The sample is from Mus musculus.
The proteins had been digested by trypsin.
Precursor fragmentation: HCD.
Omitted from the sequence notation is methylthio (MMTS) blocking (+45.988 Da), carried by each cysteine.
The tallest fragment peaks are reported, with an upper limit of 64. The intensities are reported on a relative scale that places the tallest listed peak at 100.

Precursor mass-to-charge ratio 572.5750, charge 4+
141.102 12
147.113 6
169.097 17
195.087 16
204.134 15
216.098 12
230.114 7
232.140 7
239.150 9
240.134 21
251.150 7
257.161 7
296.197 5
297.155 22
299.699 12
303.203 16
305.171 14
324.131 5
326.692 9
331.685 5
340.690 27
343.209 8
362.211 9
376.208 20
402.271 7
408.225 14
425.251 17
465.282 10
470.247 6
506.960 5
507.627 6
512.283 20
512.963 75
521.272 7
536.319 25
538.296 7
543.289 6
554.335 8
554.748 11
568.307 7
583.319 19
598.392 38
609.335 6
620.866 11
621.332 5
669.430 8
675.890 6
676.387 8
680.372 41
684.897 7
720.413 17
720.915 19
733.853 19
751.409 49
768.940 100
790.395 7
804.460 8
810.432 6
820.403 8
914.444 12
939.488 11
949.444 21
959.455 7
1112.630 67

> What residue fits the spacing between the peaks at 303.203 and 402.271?
Spacing 99.068 -> valine (V), residue mass 99.068.

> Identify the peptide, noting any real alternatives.
SQKPAPAAPAQKPGTSTAPVVVGK (prob. 0.99)

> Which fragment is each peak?
147.113 = y1, 204.134 = y2, 303.203 = y3, 402.271 = y4, 598.392 = y6, 299.699 = y6++, 669.430 = y7, 1112.630 = y12, 620.866 = y13++, 684.897 = y14++, 720.413 = y15++, 768.940 = y16++, 512.963 = y16+++, 804.460 = y17++, 216.098 = b2, 512.283 = b5, 609.335 = b6, 305.171 = b6++, 680.372 = b7, 340.690 = b7++, 751.409 = b8, 376.208 = b8++, 675.890 = y14-H2O++, 676.387 = y14-NH3++, 331.685 = b7-H2O++, 141.102 = int(PA-CO), 169.097 = int(PA), 240.134 = int(APA), 257.161 = int(QK), 296.197 = int(PVV), 297.155 = int(PAQ), 408.225 = int(PAPAA), 425.251 = int(QKPA), 720.915 = y15++ 13C

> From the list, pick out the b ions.
b2, b5, b6, b7 and b8.

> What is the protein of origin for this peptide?
Kinesin-like protein (Kifc1, A0A068BFR6), residues 107 to 130.

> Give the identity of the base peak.
m/z 768.940 is due to y16++, that is, the last 16 residues (PAQKPGTSTAPVVVGK), charge 2+.

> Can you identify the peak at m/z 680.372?
m/z 680.372 is assigned as b7, that is, the first 7 residues (SQKPAPA), charge 1+.